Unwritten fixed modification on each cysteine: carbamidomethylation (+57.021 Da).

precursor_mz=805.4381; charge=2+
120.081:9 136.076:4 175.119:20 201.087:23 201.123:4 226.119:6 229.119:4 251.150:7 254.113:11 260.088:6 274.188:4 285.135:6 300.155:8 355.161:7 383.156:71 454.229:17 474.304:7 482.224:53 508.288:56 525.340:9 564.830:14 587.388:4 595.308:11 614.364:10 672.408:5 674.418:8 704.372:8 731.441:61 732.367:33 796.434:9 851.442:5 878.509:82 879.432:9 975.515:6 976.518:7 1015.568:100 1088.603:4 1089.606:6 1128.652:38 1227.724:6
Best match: (-17.03)-QAAEVIHFGSISLVR
Certainty: high
Modifications: cyclisation to pyroglutamate on the N-terminus
Error: -0.5 ppm
Peaks accounted for:
mz,ion
1015.57,y9
878.51,y8
383.16,b4
731.44,y7
508.29,y9 2+
482.22,b5
1128.65,y10
732.37,b7
201.09,int(AE)
175.12,y1
454.23,a5
564.83,y10 2+
595.31,b6
254.11,b3
614.36,y11 2+
879.43,b8
796.43,p-H2O 2+
120.08,immonium F
300.16,int(AEV)
704.37,a7
674.42,y6
355.16,a4
251.15,int(IH)
474.30,y4
226.12,a3
285.14,int(HF)
1227.72,y11
851.44,a8
201.12,int(SI)
587.39,y5
274.19,y2
229.12,int(EV)

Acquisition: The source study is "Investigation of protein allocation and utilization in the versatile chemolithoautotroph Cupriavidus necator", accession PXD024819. Sampled organism(s): Cupriavidus necator H16. Sample details: strain: H16 (DSM 428); genome: GCA_000009285.2; material: whole cells; setting: chemostat steady state; medium: minimal medium, ammonium limitation (fructose carbon source); dilution rate: 0.20 per hour. Digest: trypsin. Measured on Q Exactive HF (HCD).